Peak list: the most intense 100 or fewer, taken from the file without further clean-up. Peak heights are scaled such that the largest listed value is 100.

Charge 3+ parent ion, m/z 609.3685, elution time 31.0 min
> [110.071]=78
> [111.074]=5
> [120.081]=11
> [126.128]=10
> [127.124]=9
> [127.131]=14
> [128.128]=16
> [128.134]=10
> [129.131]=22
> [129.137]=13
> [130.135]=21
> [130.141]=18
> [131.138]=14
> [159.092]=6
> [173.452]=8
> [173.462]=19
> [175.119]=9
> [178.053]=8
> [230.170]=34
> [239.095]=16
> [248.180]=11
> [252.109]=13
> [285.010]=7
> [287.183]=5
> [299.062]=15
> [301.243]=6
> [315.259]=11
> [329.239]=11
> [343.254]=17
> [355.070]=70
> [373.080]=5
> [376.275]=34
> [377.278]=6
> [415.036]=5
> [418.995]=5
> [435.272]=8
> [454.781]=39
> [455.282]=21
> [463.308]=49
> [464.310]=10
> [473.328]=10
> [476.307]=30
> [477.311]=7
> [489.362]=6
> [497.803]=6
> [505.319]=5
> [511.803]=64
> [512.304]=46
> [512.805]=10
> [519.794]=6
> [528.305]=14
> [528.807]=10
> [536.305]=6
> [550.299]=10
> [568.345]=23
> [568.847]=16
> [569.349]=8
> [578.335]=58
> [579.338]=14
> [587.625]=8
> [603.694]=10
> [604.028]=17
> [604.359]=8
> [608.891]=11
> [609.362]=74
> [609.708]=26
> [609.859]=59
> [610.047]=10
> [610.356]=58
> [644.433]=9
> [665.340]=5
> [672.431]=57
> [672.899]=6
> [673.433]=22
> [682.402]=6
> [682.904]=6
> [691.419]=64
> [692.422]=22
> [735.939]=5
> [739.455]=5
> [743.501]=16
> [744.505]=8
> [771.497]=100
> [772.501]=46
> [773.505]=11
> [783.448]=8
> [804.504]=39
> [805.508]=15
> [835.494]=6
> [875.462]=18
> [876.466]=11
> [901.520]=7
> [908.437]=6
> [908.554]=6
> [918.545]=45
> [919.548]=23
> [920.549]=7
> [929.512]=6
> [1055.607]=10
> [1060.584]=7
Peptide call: [TMT6plex]-VFPVVHNLLDSK[TMT6plex]
Estimated confidence: 0.99
Modifications: a TMT 6/10/11-plex tag on the N-terminus and a TMT 6/10/11-plex tag on K12
Error: -1.7 ppm
Intensity explained: 69%
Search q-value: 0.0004
Protein: Neurofibromin (NF1, P21359)
Taxon: Homo sapiens
Observed mass: 1825.084 Da
Order not fixed by the main ion series: P3-V4
Ion assignments:
mz,ion
110.071,imm. H
111.074,imm. H+i
120.081,imm. F
126.128,tag reporter
127.124,tag reporter
127.131,tag reporter
128.128,tag reporter
128.134,tag reporter
129.131,tag reporter
129.137,tag reporter
130.135,tag reporter
130.141,tag reporter
131.138,tag reporter
230.170,tag ion
252.109,internal HN
301.243,a1
329.239,b1
376.275,y1
377.278,y1+i
454.781,b6(2+)
455.282,b6(2+)+i
463.308,y2
464.310,y2+i
476.307,b2
477.311,b2+i
511.803,b7(2+)
512.304,b7(2+)+i
512.805,b7(2+)+2i
519.794,y7-NH3(2+)
528.305,y7(2+)
528.807,y7(2+)+i
568.345,b8(2+)
568.847,b8(2+)+i
569.349,b8(2+)+2i
578.335,y3
579.338,y3+i
603.694,p-NH3(3+)
604.028,p-NH3(3+)+i
604.359,p-NH3(3+)+2i
644.433,a4
672.431,b4
673.433,b4+i
682.402,b10(2+)
682.904,b10(2+)+i
691.419,y4
692.422,y4+i
743.501,a5
744.505,a5+i
771.497,b5
772.501,b5+i
773.505,b5+2i
804.504,y5
805.508,y5+i
901.520,y6-NH3
908.554,b6
918.545,y6
919.548,y6+i
920.549,y6+2i
1055.607,y7

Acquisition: The sample derives from Homo sapiens. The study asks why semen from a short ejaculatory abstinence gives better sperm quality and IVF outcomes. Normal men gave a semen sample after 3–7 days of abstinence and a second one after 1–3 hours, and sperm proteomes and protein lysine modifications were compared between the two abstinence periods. Sample conditions: material: sperm from semen; clinical group: normal. The proteins underwent trypsin digestion. Which instrument and fragmentation? Orbitrap Fusion and HCD.